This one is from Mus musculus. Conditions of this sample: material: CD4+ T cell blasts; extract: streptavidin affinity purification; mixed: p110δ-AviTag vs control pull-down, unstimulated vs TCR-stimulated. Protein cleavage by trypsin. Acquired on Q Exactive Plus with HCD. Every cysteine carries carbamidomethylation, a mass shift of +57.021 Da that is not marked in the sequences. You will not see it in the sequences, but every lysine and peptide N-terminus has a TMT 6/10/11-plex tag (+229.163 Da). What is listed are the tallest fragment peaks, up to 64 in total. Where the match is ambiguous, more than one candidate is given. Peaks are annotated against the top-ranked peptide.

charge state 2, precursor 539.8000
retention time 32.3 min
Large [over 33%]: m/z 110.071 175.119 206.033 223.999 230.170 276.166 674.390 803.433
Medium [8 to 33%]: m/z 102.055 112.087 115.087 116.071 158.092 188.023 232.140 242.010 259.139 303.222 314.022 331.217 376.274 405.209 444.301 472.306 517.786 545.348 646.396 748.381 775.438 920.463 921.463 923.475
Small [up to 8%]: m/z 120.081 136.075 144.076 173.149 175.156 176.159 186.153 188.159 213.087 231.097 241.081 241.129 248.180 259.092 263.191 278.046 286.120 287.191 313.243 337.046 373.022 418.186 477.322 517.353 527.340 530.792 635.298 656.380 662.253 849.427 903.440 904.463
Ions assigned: 102.06 E immonium; 112.09 R-NH3 immonium; 158.09 y1-NH3; 175.12 y1; 213.09 TE-H2O internal; 230.17 whole tag; 231.10 TE internal; 241.08 EE-H2O internal; 259.09 EE internal; 259.14 y2-NH3; 276.17 y2; 303.22 a1; 331.22 b1; 405.21 y3; 444.30 b2; 517.35 a3; 527.34 b3-H2O; 530.79 precursor-H2O^2; 545.35 b3; 635.30 y5; 646.40 a4; 656.38 b4-H2O; 674.39 b4; 748.38 y6; 775.44 a5; 803.43 b5
Top hit: TLTEETR
P(correct): 99%
PTMs: only the fixed ones
Precursor error: -1.3 ppm
Matched intensity: 58%
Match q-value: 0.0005
Protein: ATPase family AAA domain-containing protein 3A (Atad3a, Q925I1)
Taxon: Mus musculus
Residues the ladder does not order: none